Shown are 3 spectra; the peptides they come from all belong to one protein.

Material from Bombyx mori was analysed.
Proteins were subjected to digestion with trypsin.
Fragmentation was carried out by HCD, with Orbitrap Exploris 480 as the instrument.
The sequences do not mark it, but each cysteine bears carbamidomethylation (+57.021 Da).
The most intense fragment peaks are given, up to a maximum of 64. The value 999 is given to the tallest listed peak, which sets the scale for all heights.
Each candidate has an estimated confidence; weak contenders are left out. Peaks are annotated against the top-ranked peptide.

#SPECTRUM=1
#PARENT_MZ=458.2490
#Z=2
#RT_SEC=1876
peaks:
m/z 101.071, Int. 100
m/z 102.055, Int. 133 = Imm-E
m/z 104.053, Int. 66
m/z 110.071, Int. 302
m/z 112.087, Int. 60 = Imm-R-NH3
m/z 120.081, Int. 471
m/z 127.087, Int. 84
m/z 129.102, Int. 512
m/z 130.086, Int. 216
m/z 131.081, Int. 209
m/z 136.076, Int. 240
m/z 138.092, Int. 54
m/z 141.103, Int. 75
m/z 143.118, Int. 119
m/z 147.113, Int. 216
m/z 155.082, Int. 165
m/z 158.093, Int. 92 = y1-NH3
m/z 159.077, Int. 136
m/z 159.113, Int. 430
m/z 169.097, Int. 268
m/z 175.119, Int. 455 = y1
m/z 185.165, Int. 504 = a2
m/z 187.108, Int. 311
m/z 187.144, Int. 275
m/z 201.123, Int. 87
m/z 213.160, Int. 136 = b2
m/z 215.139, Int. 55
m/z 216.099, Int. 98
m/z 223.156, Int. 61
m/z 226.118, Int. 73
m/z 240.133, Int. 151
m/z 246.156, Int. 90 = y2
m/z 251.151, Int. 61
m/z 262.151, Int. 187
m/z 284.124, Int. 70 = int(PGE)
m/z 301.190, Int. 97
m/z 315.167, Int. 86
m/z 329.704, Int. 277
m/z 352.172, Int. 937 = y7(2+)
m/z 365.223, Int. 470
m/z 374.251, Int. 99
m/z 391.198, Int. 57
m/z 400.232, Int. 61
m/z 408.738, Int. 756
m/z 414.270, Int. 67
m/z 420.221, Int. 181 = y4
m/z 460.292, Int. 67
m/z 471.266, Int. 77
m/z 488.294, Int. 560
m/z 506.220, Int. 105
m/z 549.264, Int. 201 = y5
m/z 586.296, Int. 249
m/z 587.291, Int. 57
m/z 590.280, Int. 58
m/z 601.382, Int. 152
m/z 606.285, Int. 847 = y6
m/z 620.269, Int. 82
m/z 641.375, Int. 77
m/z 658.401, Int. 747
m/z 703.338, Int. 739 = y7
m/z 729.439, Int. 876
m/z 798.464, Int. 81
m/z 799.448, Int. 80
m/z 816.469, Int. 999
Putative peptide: LVPGESSAR, 99%

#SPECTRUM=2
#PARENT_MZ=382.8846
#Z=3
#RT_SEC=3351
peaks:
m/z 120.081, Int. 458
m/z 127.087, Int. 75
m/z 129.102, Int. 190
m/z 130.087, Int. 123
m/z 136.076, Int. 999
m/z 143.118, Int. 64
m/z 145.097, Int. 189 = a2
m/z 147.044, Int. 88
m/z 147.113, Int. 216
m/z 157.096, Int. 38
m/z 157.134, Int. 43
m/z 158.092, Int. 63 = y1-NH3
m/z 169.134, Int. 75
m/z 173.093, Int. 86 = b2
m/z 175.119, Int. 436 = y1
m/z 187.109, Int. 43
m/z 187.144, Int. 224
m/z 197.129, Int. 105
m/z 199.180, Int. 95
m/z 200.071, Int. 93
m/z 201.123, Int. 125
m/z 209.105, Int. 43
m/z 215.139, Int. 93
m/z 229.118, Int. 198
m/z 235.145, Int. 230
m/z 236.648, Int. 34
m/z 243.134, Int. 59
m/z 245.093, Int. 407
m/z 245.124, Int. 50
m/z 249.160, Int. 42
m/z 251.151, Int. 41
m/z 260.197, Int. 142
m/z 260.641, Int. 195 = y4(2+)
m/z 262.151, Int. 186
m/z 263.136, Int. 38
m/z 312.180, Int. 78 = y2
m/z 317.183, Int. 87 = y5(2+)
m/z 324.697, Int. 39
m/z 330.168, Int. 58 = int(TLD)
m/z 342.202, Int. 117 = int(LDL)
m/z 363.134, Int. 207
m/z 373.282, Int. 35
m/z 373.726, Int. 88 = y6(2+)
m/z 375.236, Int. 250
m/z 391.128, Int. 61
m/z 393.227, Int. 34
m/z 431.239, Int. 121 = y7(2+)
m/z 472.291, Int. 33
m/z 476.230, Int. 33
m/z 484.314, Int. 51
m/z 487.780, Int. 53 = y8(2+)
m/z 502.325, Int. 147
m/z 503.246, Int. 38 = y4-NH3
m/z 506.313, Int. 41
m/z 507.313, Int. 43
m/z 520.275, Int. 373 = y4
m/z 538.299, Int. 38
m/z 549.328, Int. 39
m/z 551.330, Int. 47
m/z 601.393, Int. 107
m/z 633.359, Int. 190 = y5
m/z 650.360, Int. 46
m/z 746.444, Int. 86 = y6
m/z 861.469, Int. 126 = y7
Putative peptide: ATLDLLHAHR, 99%

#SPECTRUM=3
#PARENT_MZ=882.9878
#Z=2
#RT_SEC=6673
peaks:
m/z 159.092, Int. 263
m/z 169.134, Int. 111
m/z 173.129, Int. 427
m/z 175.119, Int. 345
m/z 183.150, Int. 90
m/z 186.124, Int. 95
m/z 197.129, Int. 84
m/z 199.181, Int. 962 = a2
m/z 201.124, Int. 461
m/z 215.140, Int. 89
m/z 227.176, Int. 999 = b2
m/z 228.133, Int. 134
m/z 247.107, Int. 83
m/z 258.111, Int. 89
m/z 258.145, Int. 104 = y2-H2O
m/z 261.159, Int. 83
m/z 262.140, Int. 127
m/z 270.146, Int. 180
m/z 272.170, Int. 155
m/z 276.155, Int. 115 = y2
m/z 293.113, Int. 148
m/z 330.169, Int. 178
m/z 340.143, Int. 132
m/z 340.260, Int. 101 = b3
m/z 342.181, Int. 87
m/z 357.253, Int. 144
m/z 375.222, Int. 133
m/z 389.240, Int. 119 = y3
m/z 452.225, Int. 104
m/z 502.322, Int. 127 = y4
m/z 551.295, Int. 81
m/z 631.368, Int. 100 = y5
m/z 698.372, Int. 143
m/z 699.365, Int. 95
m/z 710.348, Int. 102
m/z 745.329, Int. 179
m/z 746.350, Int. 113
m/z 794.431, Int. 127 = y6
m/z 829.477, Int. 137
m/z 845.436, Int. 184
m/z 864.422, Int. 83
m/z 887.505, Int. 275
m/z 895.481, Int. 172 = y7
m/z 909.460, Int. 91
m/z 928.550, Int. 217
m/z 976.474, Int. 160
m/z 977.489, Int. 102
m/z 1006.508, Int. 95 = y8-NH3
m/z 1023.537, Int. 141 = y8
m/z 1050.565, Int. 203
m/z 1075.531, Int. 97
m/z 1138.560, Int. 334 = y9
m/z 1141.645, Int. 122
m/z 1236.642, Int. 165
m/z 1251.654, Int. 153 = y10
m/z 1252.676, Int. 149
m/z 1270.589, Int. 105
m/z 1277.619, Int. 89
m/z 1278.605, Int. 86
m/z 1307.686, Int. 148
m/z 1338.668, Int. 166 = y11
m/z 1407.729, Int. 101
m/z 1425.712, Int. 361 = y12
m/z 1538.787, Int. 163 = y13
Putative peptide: LLLSSLDQTYELLEK, 99%

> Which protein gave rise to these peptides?
Nuclear pore complex protein Nup205 (A0A8R2M2J1).